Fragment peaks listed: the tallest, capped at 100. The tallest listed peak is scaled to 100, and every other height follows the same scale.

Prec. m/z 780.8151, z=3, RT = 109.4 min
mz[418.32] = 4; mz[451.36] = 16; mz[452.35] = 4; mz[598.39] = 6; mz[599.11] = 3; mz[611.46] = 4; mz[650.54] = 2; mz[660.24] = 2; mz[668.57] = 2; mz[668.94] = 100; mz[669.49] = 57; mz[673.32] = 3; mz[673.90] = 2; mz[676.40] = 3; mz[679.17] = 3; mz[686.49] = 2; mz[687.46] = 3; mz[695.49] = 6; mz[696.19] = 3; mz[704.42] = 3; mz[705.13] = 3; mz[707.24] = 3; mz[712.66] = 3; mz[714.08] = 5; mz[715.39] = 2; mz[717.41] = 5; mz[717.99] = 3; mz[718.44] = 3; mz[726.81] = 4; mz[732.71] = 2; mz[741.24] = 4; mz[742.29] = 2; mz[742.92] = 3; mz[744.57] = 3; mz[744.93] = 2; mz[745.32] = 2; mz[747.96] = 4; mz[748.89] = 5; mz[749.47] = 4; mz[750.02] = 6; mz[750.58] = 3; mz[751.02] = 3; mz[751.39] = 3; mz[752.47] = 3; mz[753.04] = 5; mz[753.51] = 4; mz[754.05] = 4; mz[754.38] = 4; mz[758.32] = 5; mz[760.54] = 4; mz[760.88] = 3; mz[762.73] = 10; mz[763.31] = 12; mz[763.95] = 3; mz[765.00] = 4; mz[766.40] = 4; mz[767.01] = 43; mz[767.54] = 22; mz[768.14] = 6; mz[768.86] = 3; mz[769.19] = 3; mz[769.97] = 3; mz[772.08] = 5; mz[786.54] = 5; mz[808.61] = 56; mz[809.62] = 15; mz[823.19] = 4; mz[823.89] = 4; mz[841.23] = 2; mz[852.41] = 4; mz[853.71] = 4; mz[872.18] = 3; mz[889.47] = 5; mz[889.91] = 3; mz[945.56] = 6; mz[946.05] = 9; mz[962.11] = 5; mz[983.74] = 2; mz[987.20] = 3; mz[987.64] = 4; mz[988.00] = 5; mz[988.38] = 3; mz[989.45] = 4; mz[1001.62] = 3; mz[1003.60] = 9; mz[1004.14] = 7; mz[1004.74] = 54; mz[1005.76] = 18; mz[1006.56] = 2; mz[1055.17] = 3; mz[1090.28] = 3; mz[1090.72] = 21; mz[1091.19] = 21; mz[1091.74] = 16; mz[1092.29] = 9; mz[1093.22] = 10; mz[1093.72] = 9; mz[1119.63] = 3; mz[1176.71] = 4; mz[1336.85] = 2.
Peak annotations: 451.36 (y1 +K(tmtpro)); 598.39 (y2 +F); 808.61 (y4 +PL); 1004.74 (y6 +PV); 1119.63 (y7 +D); 418.32 (b1 +(tmtpro)-L); 1336.85 (b6); 668.94 (b6²⁺); 767.01 (b8²⁺ +PV); 946.05 (b11²⁺ +PLF); 452.35 (y1 isotope); 809.62 (y4 isotope); 1005.76 (y6 isotope)
Sequence: (tmtpro)-LLEEK(tmtpro)DPVPLFK(tmtpro)
Confidence: almost certain
Formula: C92[13C]21H185N17[15N]6O28
Theoretical neutral mass: 2339.4286 Da
Precursor mass error: -2.2 ppm
Explained intensity: 41%
Backbone bonds with an ion: 6 of 11
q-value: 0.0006
Source protein: Large ribosomal subunit protein bL28m (MRPL28, Q13084)
Position in protein: 217-228
Taxon: Homo sapiens
Residues whose order the peaks leave open: L2-K5, P7-V8, P9-L10

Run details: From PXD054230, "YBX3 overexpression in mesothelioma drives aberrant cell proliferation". Species of origin: Homo sapiens. OOPS (AGPC phase partition) interfaces and inputs solubilised in RapiGest, reduced, alkylated, trypsin digested, TMTpro labelled, high-pH reverse-phase fractionated; nano-LC C18 on Orbitrap Eclipse, DDA with TMT MS2/MS3. Conditions of this sample: material: cultured cells; extract: OOPS interface (RNA-bound proteins); mixed conditions: mesothelioma patient-derived cell lines 7T, 8T, 13T and healthy primary control cells. Protein cleavage by trypsin. Fragment ions were generated by CID. Low-resolution MS/MS; allow 0.5 m/z on fragment masses.